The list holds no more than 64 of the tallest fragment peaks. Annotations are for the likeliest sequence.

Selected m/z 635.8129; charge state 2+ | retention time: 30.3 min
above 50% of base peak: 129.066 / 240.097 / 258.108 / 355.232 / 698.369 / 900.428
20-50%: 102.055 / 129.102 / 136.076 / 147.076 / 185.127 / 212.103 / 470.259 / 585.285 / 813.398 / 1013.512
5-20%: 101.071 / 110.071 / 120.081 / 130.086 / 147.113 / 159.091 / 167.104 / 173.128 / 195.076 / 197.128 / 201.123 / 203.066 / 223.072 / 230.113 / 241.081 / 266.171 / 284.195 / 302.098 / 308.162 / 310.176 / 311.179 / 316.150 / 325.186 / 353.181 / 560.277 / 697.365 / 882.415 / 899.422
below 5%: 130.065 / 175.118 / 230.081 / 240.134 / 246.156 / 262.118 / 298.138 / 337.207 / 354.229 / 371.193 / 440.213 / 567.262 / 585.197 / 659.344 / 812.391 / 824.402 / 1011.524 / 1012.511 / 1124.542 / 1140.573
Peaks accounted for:
mz,ion
185.127,y1
284.195,y2
355.232,y3
470.259,y4
585.285,y5
698.369,y6
813.398,y7
900.428,y8
1013.512,y9
258.108,b2
371.193,b3
882.415,y8-H2O
1124.542,y10-NH3
240.097,b2-H2O
241.081,b2-NH3
353.181,b3-H2O
440.213,b4-H2O
102.055,a1
230.113,a2
173.128,int. IS-CO
201.123,int. IS
203.066,int. SD
298.138,int. ISD-H2O
302.098,int. DDA
316.150,int. ISD
101.071,imm(Q)
Peptide matches:
1) EQISDIDDAVR[Label:13C(6)15N(4)] - 99%
Monoisotopic mass: 1269.6076 Da | Precursor error: +2.8 ppm | Observed mass: 1269.611 Da

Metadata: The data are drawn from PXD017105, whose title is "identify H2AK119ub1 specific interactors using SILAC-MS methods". The analysed material came from Homo sapiens. Sample details: strain: HEK293T; material: nuclear extract pull-down; extract: mononucleosome pull-down, in-gel digest; bait: H2AK119ub1 mononucleosome and unmodified H2A mononucleosome mixed. The proteins had been digested by trypsin. Measured on Q Exactive (HCD).